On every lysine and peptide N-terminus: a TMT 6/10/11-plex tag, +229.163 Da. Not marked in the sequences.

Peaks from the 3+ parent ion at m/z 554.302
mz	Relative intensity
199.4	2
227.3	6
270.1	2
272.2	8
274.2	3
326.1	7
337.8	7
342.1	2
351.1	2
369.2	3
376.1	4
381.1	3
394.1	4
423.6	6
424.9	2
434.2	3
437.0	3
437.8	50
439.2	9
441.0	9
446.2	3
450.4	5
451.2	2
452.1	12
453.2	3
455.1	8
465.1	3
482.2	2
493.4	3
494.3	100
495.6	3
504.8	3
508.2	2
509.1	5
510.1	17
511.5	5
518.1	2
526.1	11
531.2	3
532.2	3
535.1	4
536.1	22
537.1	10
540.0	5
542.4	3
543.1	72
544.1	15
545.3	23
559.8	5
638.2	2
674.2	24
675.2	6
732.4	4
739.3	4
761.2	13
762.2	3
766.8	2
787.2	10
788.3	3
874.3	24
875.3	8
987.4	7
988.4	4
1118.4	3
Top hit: TGFPEIIMPGDVR
Assignment confidence: 99%
Lower-ranked matches: -
Formula: C72[13C]4H122N17[15N]O21S
Monoisotopic mass: 1659.8857 Da
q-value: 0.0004
Taxon: Homo sapiens
Ions assigned:
y5²⁺ 272.2
y7²⁺ 394.1
b6²⁺ 437.8
y4 446.2
b7²⁺ 494.3
y5-NH3 526.1
b3 535.1
y5 543.1
y5 13C 544.1
b8²⁺ 559.8
y6 674.2
y6 13C 675.2
b5 761.2
b5 13C 762.2
y7 787.2
y7 13C 788.3
b6 874.3
b6 13C 875.3
b7 987.4
b7 13C 988.4
b8 1118.4

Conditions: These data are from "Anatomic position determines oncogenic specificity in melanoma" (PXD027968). Organism of origin: Homo sapiens. Experimental condition: strain: WM3918; material: melanoma cells; genotype: CRKL overexpression; extract: anti-V5 immunoprecipitation; multiplexed groups: V5-tagged CRKL bait (6 replicates) and untagged CRKL control (5 replicates). Protease used: trypsin. Mass spectrometer: Orbitrap Fusion Lumos. Fragmentation method: CID. Fragment m/z values are accurate only to about 0.5.